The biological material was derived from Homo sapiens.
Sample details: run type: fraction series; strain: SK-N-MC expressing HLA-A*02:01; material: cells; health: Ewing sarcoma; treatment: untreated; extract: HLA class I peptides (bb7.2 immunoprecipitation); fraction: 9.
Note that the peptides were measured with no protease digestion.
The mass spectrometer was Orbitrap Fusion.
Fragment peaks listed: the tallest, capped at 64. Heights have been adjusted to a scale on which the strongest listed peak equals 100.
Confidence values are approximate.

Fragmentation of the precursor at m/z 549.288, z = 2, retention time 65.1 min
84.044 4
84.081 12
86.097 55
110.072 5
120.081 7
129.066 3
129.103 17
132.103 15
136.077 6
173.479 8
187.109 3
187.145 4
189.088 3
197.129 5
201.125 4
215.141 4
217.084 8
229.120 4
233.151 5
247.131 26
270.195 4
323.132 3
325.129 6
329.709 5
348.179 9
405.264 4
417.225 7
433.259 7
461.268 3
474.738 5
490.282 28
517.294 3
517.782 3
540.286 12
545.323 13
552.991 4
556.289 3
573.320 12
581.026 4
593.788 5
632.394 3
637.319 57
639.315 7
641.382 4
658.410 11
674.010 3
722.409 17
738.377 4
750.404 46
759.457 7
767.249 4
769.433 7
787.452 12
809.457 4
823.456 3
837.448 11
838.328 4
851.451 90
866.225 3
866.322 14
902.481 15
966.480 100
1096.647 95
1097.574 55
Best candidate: RLYGM[Oxidation]ITDL
Certainty: 99%
Also possible: nothing close
Chemical formula: C48H80N12O15S; Calculated monoisotopic mass: 1096.5587 Da; Explained intensity: 68%; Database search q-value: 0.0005; Species: Homo sapiens; Observed mass: 1096.561 Da; Residues whose order the peaks leave open: R1-L2
Interpreted peaks: 86.097 -> imm L/I; 132.103 -> y1+; 136.077 -> imm Y; 187.145 -> IT-CO internal; 189.088 -> TD-CO internal; 197.129 -> IT-H2O internal; 215.141 -> IT internal; 217.084 -> TD internal; 229.120 -> y2-H2O+; 247.131 -> y2+; 270.195 -> b2+; 348.179 -> y3+; 405.264 -> a3+; 417.225 -> b7-H2O++; 433.259 -> b3+; 461.268 -> y4+; 474.738 -> b8-H2O++; 490.282 -> b4+; 517.294 -> p-CH4SO++; 540.286 -> p-H2O++; 573.320 -> b5-CH4SO+; 637.319 -> b5+; 722.409 -> a6+; 750.404 -> b6+; 787.452 -> b7-CH4SO+; 823.456 -> a7+; 851.451 -> b7+; 902.481 -> b8-CH4SO+; 966.480 -> b8+; 1097.574 -> p+